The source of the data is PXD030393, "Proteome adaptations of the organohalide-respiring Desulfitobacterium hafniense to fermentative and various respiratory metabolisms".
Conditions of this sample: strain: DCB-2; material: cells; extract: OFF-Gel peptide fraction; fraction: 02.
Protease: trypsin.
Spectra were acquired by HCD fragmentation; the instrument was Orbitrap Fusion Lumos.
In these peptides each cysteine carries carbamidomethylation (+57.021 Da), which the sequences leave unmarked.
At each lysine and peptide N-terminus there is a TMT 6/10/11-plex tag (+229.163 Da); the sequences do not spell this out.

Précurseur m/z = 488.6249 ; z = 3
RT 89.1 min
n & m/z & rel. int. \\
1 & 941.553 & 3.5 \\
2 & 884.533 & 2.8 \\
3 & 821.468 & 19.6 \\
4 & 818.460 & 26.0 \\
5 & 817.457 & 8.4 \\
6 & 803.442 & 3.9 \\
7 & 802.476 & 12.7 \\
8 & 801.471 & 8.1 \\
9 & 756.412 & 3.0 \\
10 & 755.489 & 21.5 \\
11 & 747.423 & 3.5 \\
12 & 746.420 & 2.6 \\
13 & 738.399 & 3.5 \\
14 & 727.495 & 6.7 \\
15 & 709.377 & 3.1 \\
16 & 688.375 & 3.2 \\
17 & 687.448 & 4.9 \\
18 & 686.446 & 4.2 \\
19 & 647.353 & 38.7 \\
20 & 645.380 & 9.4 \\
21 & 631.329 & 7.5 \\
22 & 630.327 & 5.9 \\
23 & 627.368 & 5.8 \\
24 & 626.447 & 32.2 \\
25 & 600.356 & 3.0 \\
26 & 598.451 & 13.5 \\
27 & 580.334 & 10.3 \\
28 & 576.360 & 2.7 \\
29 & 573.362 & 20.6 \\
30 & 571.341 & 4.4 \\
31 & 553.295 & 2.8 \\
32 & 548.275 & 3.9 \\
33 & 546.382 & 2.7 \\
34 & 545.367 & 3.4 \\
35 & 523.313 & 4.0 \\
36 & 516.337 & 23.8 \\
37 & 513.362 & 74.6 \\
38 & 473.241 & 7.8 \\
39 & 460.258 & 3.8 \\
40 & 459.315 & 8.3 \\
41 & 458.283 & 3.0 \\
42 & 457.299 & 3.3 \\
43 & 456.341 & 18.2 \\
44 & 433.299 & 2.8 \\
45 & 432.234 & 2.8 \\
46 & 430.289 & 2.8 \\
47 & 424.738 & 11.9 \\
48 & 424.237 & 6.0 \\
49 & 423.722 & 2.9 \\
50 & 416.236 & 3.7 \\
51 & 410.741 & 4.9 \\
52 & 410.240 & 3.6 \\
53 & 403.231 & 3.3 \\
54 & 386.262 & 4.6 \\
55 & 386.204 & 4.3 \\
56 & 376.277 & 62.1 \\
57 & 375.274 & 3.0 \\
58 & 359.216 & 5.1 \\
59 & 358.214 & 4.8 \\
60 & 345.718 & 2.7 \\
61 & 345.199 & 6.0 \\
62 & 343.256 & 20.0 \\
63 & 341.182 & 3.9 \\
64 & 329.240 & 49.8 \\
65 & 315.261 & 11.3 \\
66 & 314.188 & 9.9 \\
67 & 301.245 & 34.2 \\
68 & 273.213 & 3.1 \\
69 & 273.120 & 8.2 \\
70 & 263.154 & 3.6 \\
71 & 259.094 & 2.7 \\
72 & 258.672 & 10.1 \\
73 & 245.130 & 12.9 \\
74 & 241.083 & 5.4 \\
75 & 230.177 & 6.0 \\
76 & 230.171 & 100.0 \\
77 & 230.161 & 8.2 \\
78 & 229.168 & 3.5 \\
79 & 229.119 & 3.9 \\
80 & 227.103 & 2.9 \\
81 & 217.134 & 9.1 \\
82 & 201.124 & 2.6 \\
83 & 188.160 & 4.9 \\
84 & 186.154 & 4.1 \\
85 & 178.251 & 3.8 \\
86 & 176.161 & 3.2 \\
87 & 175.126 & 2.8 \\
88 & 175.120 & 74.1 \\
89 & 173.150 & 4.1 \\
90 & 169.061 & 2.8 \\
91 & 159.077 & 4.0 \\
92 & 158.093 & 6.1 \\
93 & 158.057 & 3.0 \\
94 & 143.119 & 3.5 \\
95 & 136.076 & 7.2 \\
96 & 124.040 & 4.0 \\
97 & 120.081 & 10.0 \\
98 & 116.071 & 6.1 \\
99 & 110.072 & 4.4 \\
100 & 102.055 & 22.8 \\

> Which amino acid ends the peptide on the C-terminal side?
Lysine, written K.

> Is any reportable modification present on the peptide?
Yes, namely oxidation on M8.

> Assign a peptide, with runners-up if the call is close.
LLGLEEGM(+15.99)K
Reliability: 99%

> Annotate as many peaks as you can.
102.06 immonium E, 230.17 tag ion, 315.26 a1, 343.26 b1, 376.28 y1, 456.34 b2, 459.32 y2-64, 513.36 b3, 516.34 y3-64, 523.31 y2, 580.33 y3, 598.45 a4, 626.45 b4, 645.38 y4-64, 709.38 y4, 727.50 a5, 755.49 b5, 884.53 b6, 941.55 b7

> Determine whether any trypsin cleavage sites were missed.
No.

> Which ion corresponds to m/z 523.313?
The ion y2 accounts for m/z 523.313: the last 2 residues (MK), charge 1+.

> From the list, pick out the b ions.
b1, b2, b3, b4, b5, b6 and b7.